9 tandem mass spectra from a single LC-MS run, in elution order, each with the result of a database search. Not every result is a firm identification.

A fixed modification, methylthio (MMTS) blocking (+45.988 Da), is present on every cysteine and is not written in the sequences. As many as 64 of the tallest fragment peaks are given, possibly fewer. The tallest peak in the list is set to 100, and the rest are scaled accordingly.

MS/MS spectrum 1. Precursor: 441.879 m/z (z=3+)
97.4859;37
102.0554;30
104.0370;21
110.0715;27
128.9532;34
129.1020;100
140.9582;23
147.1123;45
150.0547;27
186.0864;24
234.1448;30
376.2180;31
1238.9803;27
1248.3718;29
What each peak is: y1 +K 147.1123; y2 +S 234.1448; y4 +AA 376.2180; y1-H2O 129.1020; imm(E) 102.0554
Possible sequences:
- KRM(+15.99)EEEEAASK 0.90

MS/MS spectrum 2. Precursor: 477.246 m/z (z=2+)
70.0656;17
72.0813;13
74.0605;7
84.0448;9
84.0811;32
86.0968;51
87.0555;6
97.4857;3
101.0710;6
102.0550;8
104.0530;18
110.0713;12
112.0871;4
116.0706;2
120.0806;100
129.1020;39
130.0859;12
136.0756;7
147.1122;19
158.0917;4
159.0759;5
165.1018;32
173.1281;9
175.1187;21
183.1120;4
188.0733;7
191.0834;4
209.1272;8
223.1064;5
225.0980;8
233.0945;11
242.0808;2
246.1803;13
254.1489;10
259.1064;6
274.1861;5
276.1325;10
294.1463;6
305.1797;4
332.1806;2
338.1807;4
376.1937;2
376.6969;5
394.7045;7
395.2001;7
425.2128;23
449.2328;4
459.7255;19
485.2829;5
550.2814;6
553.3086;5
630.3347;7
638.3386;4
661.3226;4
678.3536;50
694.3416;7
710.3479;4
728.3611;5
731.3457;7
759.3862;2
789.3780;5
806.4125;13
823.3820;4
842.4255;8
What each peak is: y1 +K 147.1122; y2 +M(+15.99) 294.1463; y5 +DRI 678.3536; y6 +Q 806.4125; b2 +FQ 276.1325; y1-H2O 129.1020; y1-NH3 130.0859; y5-NH3 661.3226; y6-H2O++ 394.7045; y6-NH3++ 395.2001; b2-NH3 259.1064; imm(Q-NH3) 84.0448; imm(K-NH3) 84.0811; imm(L/I) 86.0968; imm(Q) 101.0710; imm(M) 104.0530; imm(R-NH3) 112.0871; imm(F) 120.0806
Possible sequences:
- FQDRIM(+15.99)K 0.60

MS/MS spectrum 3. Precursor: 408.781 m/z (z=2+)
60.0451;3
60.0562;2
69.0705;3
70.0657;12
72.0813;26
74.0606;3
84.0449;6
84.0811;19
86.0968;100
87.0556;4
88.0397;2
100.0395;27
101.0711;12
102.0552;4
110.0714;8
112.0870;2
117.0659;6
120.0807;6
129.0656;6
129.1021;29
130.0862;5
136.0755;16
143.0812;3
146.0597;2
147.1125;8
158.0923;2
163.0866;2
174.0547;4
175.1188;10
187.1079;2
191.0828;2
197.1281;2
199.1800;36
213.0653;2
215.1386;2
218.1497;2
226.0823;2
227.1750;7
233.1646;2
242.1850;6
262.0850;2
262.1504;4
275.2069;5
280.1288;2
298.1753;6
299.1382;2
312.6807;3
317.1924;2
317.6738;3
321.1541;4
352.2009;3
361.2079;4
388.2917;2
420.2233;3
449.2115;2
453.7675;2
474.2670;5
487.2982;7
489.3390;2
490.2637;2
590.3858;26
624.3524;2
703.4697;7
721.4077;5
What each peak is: y1 +K 147.1125; y2 +K 275.2069; y3 +L 388.2917; y4 +T 489.3390; y5 +T 590.3858; y6 +I 703.4697; b2 +II 227.1750; y1-H2O 129.1021; y1-NH3 130.0862; a2 199.1800; imm(T) 74.0606; imm(K-NH3) 84.0811; imm(L/I) 86.0968
Possible sequences:
- IITTLKK 0.70
- ILTTLKK 0.20

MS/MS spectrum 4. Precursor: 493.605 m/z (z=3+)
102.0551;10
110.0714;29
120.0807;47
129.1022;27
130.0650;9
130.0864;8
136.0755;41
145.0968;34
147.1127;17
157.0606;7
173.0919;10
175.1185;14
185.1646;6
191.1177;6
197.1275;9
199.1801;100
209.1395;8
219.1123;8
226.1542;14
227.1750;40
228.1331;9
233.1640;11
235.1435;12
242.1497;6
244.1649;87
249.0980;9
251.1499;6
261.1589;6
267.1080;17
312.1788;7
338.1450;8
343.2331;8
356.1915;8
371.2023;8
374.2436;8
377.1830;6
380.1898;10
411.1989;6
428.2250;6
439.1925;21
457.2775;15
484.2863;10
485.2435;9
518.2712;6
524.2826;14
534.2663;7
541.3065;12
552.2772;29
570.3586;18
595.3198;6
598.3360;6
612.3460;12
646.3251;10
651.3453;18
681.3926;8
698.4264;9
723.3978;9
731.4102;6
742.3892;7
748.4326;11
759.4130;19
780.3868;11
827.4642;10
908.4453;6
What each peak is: nothing assigned
Possible sequences: unknown

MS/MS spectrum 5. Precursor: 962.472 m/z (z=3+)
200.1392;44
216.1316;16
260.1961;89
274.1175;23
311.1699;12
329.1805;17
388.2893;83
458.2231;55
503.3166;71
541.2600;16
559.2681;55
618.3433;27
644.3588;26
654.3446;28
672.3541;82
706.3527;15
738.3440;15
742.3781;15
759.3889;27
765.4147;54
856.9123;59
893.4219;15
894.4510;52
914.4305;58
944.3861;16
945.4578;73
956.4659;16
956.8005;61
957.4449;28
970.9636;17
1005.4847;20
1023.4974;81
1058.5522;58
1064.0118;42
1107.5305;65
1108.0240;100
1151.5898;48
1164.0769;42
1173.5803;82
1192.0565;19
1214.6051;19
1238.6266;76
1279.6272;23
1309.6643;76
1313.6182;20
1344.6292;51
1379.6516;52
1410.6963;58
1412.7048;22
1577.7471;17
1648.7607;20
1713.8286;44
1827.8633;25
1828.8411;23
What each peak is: nothing assigned
Possible sequences: no reliable match

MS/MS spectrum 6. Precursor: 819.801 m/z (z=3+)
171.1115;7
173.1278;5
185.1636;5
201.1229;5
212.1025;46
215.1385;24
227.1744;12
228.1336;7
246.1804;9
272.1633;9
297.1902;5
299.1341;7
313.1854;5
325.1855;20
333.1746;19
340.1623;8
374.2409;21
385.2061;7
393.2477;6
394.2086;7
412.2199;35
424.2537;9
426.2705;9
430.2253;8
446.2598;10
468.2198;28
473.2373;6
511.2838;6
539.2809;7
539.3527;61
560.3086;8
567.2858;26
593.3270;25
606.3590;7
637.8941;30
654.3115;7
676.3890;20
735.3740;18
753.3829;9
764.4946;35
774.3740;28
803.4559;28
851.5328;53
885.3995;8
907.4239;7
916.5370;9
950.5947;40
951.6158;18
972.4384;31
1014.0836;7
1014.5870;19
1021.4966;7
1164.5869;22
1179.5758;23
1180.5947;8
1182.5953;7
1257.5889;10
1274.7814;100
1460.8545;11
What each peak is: nothing assigned
Possible sequences: no confident match

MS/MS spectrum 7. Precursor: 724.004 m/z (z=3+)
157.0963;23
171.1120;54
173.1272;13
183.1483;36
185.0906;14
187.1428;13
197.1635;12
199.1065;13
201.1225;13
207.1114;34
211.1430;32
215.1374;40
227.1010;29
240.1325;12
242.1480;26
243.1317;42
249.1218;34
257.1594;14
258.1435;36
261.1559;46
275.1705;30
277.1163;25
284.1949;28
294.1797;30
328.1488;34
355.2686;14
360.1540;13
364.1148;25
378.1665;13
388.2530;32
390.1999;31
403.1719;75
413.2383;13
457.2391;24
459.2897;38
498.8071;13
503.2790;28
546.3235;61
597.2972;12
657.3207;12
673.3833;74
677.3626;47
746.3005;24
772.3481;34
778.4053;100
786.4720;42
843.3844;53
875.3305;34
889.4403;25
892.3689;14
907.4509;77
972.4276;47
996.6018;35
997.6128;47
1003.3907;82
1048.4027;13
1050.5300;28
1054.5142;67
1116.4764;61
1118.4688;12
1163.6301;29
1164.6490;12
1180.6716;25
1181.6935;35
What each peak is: y2 +QK 275.1705; y3 +L 388.2530; y4 +A 459.2897; y5 +S 546.3235; y6 +M 677.3626; y7 +T 778.4053; y8 +E 907.4509; y9 +F 1054.5142; b5 597.2972; b6 +C 746.3005; b7 +E 875.3305; b8 +Q 1003.3907; b9 +L 1116.4764; y2-H2O 257.1594; y2-NH3 258.1435; y8-H2O 889.4403; int FET-H2O 360.1540; int FET 378.1665; int LFE 390.1999
Possible sequences:
- KFGYTCEQLFETMSALQK 0.99

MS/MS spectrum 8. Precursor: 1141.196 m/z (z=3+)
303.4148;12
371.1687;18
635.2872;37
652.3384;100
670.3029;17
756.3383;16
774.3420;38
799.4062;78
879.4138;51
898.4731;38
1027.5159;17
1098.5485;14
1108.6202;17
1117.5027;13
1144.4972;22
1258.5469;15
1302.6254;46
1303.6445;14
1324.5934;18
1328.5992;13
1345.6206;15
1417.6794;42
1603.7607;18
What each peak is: nothing assigned
Possible sequences: none found

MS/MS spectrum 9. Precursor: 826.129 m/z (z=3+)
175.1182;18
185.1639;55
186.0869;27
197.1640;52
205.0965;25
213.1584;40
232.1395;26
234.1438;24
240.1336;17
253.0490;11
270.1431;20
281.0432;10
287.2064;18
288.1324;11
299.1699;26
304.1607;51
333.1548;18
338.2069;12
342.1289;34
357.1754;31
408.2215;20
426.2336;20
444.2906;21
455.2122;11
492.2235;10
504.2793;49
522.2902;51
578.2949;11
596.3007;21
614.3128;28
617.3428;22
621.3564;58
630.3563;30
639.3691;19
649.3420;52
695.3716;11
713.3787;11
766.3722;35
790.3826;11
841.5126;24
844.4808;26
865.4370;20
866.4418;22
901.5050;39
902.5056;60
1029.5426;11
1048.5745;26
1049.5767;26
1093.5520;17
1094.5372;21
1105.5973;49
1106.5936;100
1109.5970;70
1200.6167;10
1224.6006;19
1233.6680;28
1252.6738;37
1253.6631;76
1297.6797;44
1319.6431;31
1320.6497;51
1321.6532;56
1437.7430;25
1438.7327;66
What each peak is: y2 +SK 234.1438; y8 841.5126; y11 +PDM(+15.99) 1200.6167; y12 +P 1297.6797; y12++ 649.3420; b3 +(-17.03)-QII 338.2069; b6 +TTV 639.3691; y12-CH4SO++ 617.3428; b5-H2O 522.2902; b6-H2O 621.3564
Possible sequences:
- (-17.03)-QIITTVLLNVTPPDM(+15.99)PGINLISK 0.90
Apparently also in the isolation window: AFM(+15.99)DGFNELIPEDLVTVFDER (3+), giving y1 175.1182; y2 304.1607; y6 766.3722; y7 865.4370; y9 1093.5520; y11 1319.6431

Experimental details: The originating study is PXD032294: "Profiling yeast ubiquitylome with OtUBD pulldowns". The analysed material came from Saccharomyces cerevisiae. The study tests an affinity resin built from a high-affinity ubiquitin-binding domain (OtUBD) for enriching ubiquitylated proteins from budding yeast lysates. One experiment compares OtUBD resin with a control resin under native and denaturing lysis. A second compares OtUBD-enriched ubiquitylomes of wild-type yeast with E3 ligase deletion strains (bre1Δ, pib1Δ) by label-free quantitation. Experimental condition: material: whole cell lysate, affinity pulldown eluate; medium: YPD; time: mid-exponential phase. Enzyme used for proteolysis: trypsin. Source instrument: Q Exactive.